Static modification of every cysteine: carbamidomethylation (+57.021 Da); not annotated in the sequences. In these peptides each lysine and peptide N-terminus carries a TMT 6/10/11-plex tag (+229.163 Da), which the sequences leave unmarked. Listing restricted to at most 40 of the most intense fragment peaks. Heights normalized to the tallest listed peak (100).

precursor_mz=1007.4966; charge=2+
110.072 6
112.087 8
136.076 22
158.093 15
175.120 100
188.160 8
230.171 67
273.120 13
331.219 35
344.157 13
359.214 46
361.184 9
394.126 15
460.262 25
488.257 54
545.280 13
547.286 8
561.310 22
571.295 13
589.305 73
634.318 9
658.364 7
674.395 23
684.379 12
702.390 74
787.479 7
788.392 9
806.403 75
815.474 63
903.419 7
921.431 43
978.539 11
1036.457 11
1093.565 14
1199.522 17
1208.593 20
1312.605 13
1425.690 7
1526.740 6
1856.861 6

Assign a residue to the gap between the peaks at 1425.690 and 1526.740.
The gap is 101.050, which matches threonine (T), residue mass 101.048.

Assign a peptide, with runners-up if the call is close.
EETLLYDN(+0.98)ATSSVADR [99%]

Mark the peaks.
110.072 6 unknown
112.087 8 R-NH3 immonium
136.076 22 Y immonium
158.093 15 y(1)-NH3
175.120 100 y(1)
188.160 8 unknown
230.171 67 intact tag
273.120 13 y(2)-NH3
331.219 35 a(1)
344.157 13 y(3)-NH3
359.214 46 b(1)
361.184 9 y(3)
394.126 15 YDN(+0.98) internal
460.262 25 unknown
488.257 54 b(2)
545.280 13 unknown
547.286 8 y(5)
561.310 22 a(3)
571.295 13 b(3)-H2O
589.305 73 b(3)
634.318 9 y(6)
658.364 7 unknown
674.395 23 a(4)
684.379 12 b(4)-H2O
702.390 74 b(4)
787.479 7 a(5)
788.392 9 y(8)-H2O
806.403 75 y(8)
815.474 63 b(5)
903.419 7 y(9)-H2O
921.431 43 y(9)
978.539 11 b(6)
1036.457 11 y(10)
1093.565 14 b(7)
1199.522 17 y(11)
1208.593 20 b(8)
1312.605 13 y(12)
1425.690 7 y(13)
1526.740 6 y(14)
1856.861 6 unknown

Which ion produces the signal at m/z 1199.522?
The identity of the m/z 1199.522 peak is y(11): the last 11 residues (YDNATSSVADR), charge 1+.

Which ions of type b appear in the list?
b1, b2, b3, b4, b5, b6, b7 and b8.

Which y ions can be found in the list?
y1, y3, y5, y6, y8, y9, y10, y11, y12, y13 and y14.